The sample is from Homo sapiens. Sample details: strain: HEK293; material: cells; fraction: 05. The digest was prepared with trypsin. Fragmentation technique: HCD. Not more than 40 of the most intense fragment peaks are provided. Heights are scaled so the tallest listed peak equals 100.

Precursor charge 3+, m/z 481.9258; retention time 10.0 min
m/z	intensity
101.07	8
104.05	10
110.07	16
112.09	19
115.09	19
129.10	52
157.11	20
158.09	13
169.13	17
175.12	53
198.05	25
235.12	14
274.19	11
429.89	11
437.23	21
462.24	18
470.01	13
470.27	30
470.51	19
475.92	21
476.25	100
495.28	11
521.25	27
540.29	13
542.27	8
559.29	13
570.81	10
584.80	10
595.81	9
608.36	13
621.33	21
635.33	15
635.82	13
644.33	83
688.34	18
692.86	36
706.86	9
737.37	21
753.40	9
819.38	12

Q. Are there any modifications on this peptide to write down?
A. No, none.

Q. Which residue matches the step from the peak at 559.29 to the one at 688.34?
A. Measured gap 129.05 versus residue mass 129.04: a match to glutamate (E).

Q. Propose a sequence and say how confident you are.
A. RRQALMEQQQR
Estimated probability: 0.99

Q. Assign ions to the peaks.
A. Imm-Q 101.07; Imm-M 104.05; Imm-R-NH3 112.09; b(2)++ 157.11; y(1)-NH3 158.09; y(1) 175.12; y(10)+++ 429.89; precursor-H2O+++ 475.92; precursor-NH3+++ 476.25; b(4)-NH3 495.28; y(4)-NH3 542.27; y(4) 559.29; b(5)-NH3 608.36; b(10)++ 635.33; y(10)-NH3++ 635.82; y(10)++ 644.33; y(5) 688.34; y(6) 819.38